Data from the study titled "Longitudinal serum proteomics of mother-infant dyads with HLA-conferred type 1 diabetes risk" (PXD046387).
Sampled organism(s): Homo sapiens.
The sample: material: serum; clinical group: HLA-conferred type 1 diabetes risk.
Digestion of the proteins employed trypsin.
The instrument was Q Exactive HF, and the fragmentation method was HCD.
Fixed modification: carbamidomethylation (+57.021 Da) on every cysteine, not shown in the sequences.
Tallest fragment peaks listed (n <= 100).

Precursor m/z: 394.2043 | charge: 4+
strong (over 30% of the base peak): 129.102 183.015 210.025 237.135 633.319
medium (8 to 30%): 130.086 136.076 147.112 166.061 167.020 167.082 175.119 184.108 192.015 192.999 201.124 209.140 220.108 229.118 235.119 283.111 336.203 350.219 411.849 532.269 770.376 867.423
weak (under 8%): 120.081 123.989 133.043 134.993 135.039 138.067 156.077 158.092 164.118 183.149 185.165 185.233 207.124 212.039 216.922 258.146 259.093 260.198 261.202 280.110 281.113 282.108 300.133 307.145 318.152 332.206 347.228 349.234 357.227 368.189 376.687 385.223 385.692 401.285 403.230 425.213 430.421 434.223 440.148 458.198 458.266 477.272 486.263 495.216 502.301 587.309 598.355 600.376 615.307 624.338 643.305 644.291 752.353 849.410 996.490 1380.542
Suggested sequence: LVHVEEPHTET(+27.99)VR (0.85)
PTMs: formylation on T11
Calculated mass: 1572.7896 Da
Precursor error: -1.0 ppm
Explained intensity: 19%
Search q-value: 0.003
Observed mass: 1572.788 Da
Order not shown by the fragments: L1-H3, V4-E5, T11-V12
Matched peaks:
- y1, 175.119
- y3, 403.230
- y4, 532.269
- y5, 633.319
- y6, 770.376
- y6++, 385.692
- y7, 867.423
- y7++, 434.223
- y8, 996.490
- b3, 350.219
- y1-NH3, 158.092
- y3-H2O, 385.223
- y5-H2O, 615.307
- y6-H2O++, 376.687
- y7-H2O, 849.410
- y7-H2O++, 425.213
- b3-H2O, 332.206
- a2, 185.165